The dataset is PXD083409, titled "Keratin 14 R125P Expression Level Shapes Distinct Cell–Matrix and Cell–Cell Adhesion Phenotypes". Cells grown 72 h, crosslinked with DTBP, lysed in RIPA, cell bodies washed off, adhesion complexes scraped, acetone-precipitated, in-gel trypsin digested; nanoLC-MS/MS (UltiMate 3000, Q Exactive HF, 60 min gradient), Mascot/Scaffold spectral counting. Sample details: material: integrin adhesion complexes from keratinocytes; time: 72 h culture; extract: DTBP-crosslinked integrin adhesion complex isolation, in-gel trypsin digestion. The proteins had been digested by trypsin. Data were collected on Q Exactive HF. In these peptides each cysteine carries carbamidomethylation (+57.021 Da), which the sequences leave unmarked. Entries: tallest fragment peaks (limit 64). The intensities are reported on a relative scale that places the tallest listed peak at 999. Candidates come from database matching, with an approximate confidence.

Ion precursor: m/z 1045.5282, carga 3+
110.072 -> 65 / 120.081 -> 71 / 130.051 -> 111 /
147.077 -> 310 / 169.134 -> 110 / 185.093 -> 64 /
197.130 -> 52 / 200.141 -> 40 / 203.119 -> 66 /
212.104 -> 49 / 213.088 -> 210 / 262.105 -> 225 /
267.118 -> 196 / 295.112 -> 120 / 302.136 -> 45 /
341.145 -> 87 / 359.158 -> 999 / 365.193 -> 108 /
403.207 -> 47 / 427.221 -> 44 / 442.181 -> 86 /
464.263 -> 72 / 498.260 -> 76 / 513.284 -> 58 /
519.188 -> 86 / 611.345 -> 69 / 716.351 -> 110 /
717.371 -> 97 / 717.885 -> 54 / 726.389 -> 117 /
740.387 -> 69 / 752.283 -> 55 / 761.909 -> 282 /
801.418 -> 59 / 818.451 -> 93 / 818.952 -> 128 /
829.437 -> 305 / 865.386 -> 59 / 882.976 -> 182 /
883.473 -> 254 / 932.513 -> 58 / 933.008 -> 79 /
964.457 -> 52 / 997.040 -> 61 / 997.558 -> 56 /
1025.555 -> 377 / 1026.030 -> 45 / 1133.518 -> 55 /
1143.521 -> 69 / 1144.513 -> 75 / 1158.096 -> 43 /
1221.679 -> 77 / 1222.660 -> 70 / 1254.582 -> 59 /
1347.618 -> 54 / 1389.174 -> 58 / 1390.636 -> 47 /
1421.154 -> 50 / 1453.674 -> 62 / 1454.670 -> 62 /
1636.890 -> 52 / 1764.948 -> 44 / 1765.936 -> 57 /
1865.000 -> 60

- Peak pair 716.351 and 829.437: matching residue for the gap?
  Measured gap 113.086 versus residue mass 113.084: a match to leucine or isoleucine (L/I).

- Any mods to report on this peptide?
  Yes; deamidation on N5.

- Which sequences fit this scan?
  NIHVN[+0.9840]HIPVPVTEALEVQGPVSLNGCPDQ
Posterior probability: 95%

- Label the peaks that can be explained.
  147.08: y1+, 262.11: y2+, 359.16: y3+, 519.19: y4+, 1143.52: y11+, 365.19: b3+, 464.26: b4+, 716.35: b6+, 829.44: b7+, 1025.56: b9+, 513.28: b9++, 1221.68: b11+, 611.35: b11++, 726.39: b13++, 761.91: b14++, 818.45: b15++, 1764.95: b16+, 882.98: b16++, 932.51: b17++, 130.05: y1-NH3+, 341.15: y3-H2O+, 717.89: b13-NH3++, 1158.10: b22-NH3++, 200.14: a2+, 997.56: a9+, 169.13: int. PV-CO, 185.09: int. PD-CO, 197.13: int. PV, 213.09: int. PD, 302.14: int. TEA, 427.22: int. PVTE, 498.26: int. PVTEA, 110.07: imm H, 818.95: b15++ isotope, 883.47: b16++ isotope, 933.01: b17++ isotope, 1765.94: b16+ isotope